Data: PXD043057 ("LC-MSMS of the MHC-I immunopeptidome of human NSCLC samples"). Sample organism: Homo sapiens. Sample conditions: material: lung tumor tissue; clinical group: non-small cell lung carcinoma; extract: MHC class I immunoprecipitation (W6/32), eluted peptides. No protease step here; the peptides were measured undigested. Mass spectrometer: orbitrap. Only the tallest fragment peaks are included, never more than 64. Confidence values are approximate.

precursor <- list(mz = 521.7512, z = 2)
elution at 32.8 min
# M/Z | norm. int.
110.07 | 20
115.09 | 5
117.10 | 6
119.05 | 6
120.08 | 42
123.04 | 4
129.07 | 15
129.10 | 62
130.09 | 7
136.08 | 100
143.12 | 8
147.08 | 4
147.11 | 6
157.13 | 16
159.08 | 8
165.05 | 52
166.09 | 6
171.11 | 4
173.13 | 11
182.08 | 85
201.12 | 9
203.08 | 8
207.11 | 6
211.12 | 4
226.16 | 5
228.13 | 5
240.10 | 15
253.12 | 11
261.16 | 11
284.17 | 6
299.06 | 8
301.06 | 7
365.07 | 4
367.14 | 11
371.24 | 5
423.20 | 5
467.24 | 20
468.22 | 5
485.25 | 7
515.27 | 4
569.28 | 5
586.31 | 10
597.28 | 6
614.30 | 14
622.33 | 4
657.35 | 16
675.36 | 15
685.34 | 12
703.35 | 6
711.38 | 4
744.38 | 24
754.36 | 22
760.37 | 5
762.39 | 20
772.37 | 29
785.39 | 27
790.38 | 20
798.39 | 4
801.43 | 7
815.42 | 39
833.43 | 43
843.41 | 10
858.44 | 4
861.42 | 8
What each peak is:
136.08,imm(Y)
182.08,y1
833.43,a8
120.08,imm(F)
772.37,b7-H2O
785.39,y7
762.39,a7
467.24,b4-H2O
790.38,b7
675.36,a6
240.10,b2-H2O
614.30,b5-H2O
685.34,b6-H2O
253.12,y2
843.41,b8-H2O
861.42,b8
159.08,int AS
485.25,b4
703.35,b6
468.22,b4-NH3
Leading candidate: EQARFASAY, probability 0.99
Mods: none
Matched intensity: 51%
Source protein: Protein prenyltransferase alpha subunit repeat-containing protein 1 (PTAR1, Q7Z6K3)
Protein positions: 385-393
Precursor neutral mass: 1041.488 Da
Order not shown by the fragments: E1-Q2, A3-R4, F5-A6